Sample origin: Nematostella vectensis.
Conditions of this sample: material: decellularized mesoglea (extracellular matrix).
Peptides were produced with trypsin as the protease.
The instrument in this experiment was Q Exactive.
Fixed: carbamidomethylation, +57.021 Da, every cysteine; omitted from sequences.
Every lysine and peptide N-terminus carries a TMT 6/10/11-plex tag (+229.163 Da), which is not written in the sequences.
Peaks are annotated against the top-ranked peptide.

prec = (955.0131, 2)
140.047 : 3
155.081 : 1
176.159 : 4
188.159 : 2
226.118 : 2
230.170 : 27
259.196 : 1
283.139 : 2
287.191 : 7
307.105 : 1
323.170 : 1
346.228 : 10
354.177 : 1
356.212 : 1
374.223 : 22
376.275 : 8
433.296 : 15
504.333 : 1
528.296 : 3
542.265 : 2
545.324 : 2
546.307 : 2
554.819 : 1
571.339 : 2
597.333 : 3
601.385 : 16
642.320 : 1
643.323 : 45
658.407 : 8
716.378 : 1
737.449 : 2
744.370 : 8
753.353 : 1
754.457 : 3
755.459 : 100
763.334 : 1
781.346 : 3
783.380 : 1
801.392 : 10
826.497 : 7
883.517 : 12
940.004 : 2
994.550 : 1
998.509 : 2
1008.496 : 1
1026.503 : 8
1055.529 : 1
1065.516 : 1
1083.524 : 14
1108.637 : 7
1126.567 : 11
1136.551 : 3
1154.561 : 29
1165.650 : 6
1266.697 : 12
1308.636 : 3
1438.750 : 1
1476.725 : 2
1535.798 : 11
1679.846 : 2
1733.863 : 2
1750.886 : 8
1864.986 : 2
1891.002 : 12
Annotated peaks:
  755.459 y6
  643.323 b5
  1154.561 b11
  230.170 tag ion
  374.223 b2
  601.385 y4
  433.296 y2
  1083.524 b10
  1266.697 y12
  883.517 y8
  1126.567 a11
  1535.798 y15
  801.392 b7
  346.228 a2
  658.407 y5
  376.275 y1
  1026.503 b9
  744.370 b6
  826.497 y7
  287.191 b1
  1108.637 y10
  1165.650 y11
  1308.636 b13
  528.296 b4
  1136.551 b11-H2O
  998.509 a9
  546.307 y10-NH3++
  283.139 internal GPQ
  226.118 internal PQ
  1476.725 b15
  323.170 internal APGP
  716.378 a6
  994.550 y9-NH3
  783.380 b7-H2O
  155.081 internal PG
  504.333 y3
  259.196 a1
  1008.496 b9-H2O
  1065.516 b10-H2O
  1438.750 y14
  554.819 y10++
  356.212 b2-H2O
  1055.529 a10
  354.177 internal PQGA
Top candidate: GSPGDTGPQGAPGPAGK
Estimated confidence: 0.99
Molecular formula: C76[13C]8H135N21[15N]2O27; Monoisotopic mass: 1908.0107 Da; Precursor mass error: +0.5 ppm; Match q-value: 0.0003; Protein's organism: Nematostella vectensis